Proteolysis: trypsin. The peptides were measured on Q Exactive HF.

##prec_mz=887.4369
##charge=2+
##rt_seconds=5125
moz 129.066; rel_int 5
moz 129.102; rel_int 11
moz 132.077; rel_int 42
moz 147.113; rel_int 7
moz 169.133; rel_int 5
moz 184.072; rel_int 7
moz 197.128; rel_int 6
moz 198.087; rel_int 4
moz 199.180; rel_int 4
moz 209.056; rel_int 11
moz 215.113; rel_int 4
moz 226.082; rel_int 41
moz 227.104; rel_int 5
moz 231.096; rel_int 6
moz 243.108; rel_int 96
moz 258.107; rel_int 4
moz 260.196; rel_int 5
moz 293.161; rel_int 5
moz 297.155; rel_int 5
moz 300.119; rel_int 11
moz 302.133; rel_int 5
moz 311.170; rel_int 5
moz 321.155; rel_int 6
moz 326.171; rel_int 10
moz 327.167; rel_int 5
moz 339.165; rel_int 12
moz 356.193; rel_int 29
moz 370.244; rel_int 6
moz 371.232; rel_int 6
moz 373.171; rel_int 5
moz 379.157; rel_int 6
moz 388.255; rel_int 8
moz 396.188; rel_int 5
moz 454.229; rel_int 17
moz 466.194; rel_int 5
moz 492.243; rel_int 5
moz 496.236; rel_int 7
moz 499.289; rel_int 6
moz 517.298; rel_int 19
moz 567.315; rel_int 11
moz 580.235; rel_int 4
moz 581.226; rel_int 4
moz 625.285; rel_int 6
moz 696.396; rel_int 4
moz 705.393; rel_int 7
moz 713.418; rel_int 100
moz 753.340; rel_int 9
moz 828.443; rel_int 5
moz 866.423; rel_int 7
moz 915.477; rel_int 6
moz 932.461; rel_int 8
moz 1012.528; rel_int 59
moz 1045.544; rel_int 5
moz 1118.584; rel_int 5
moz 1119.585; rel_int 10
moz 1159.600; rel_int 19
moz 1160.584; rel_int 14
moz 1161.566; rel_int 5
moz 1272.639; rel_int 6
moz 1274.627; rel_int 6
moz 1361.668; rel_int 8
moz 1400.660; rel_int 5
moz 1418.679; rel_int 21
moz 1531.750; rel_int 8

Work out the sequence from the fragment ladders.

The precursor's neutral mass is 1772.859 Da, given m/z 887.4369 and charge 2+.

y series, read from the C-terminus, starting from water plus a proton (19.018):
y1 147.113: +128.095 = K
y2 260.196: +113.083 = L/I
y3 388.255: +128.059 = Q
y4 517.298: +129.043 = E
y6 713.418: +196.120 = a gap that fits P + V (order open)
y7 828.443: +115.025 = D
y8 915.477: +87.034 = S
y9 1012.528: +97.051 = P
y10 1159.600: +147.072 = F
y11 1274.627: +115.027 = D
y12 1361.668: +87.041 = S
y13 1418.679: +57.011 = G
y14 1531.750: +113.071 = L/I
Last y -> MH+ (whole peptide): 242.12 = a gap that fits E + L/I, or N + Q (order open)

b ladder, starting at 1.007 for a proton, read from the N-terminus:
b2 243.108: +242.101 = a gap that fits N + Q (order open)
b3 356.193: +113.085 = L/I

Partial sequence: [gap 242.101]LGSDFPSD[gap 196.120]EQLK. L stands for leucine or isoleucine, which have the same mass.

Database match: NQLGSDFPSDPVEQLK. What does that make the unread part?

NQ accounts for the 242.101 gap (calc. 242.102).
PV accounts for the 196.120 gap (calc. 196.121).
Peptide mass: 1772.858 Da (calculated).

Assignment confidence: 99%
Assignments:
129.102 y1-H2O
147.113 y1
169.133 internal PV-CO
197.128 internal PV
215.113 a2
226.082 b2-NH3
243.108 b2
258.107 internal EQ
260.196 y2
300.119 internal PSD
326.171 internal PVE
339.165 b3-NH3
356.193 b3
370.244 y3-H2O
371.232 y3-NH3
373.171 internal LGSD
388.255 y3
396.188 b4-NH3
454.229 internal PVEQ
496.236 internal PSDPV
499.289 y4-H2O
517.298 y4
567.315 internal PVEQL
625.285 internal PSDPVE
696.396 y6-NH3
713.418 y6
828.443 y7
915.477 y8
1012.528 y9
1159.600 y10
1274.627 y11
1361.668 y12
1400.660 y13-H2O
1418.679 y13
1531.750 y14